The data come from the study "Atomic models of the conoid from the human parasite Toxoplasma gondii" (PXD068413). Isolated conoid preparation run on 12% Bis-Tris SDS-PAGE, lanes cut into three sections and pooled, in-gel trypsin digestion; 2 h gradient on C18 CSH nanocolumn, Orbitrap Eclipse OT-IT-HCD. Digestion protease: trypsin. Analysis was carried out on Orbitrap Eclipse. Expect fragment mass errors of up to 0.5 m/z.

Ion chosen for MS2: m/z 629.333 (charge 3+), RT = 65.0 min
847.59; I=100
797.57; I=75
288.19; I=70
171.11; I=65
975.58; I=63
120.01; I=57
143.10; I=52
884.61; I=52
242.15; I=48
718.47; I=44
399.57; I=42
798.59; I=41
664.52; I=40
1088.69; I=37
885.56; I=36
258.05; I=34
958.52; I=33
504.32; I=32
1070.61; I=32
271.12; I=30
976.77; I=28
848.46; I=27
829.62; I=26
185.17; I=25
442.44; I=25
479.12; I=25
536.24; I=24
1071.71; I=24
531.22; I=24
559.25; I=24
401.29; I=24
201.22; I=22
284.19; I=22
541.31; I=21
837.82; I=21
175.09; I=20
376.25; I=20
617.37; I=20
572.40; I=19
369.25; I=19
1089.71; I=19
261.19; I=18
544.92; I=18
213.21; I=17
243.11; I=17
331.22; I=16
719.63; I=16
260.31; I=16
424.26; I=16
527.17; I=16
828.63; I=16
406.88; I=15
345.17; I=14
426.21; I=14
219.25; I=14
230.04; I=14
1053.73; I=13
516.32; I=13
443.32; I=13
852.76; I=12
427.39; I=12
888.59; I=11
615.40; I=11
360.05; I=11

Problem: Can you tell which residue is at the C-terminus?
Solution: Arginine (R).

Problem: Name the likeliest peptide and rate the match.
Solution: TSAVSIPC[Carbamidomethyl]SVSPQLQGVR
Conf.: 99%

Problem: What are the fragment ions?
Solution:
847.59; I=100 [b17-H2O++]
797.57; I=75 [y7]
288.19; I=70 [unknown]
171.11; I=65 [b2-H2O]
975.58; I=63 [unknown]
120.01; I=57 [unknown]
143.10; I=52 [unknown]
884.61; I=52 [y8]
242.15; I=48 [b3-H2O]
718.47; I=44 [unknown]
399.57; I=42 [y7++]
798.59; I=41 [y7 M+1]
664.52; I=40 [y12++]
1088.69; I=37 [unknown]
885.56; I=36 [y8 M+1]
258.05; I=34 [unknown]
958.52; I=33 [unknown]
504.32; I=32 [unknown]
1070.61; I=32 [y10]
271.12; I=30 [unknown]
976.77; I=28 [unknown]
848.46; I=27 [unknown]
829.62; I=26 [unknown]
185.17; I=25 [unknown]
442.44; I=25 [unknown]
479.12; I=25 [unknown]
536.24; I=24 [y10++ or b11-H2O++]
1071.71; I=24 [y10 M+1]
531.22; I=24 [unknown]
559.25; I=24 [b6]
401.29; I=24 [unknown]
201.22; I=22 [unknown]
284.19; I=22 [unknown]
541.31; I=21 [b6-H2O]
837.82; I=21 [unknown]
175.09; I=20 [y1]
376.25; I=20 [unknown]
617.37; I=20 [unknown]
572.40; I=19 [y5]
369.25; I=19 [unknown]
1089.71; I=19 [unknown]
261.19; I=18 [unknown]
544.92; I=18 [unknown]
213.21; I=17 [unknown]
243.11; I=17 [unknown]
331.22; I=16 [y3]
719.63; I=16 [unknown]
260.31; I=16 [b3]
424.26; I=16 [unknown]
527.17; I=16 [unknown]
828.63; I=16 [unknown]
406.88; I=15 [unknown]
345.17; I=14 [unknown]
426.21; I=14 [unknown]
219.25; I=14 [unknown]
230.04; I=14 [unknown]
1053.73; I=13 [unknown]
516.32; I=13 [unknown]
443.32; I=13 [unknown]
852.76; I=12 [unknown]
427.39; I=12 [unknown]
888.59; I=11 [unknown]
615.40; I=11 [unknown]
360.05; I=11 [unknown]

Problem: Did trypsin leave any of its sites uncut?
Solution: Missed cleavages: none.

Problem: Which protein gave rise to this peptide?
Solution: NLI interacting factor family phosphatase (TGME49_202550, S8F348), residues 1534 to 1551.

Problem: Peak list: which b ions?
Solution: b3 and b6.

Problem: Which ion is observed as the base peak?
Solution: That's b17-H2O++ at m/z 847.59, in other words the first 17 residues (TSAVSIPCSVSPQLQGV), charge 2+ after loss of water.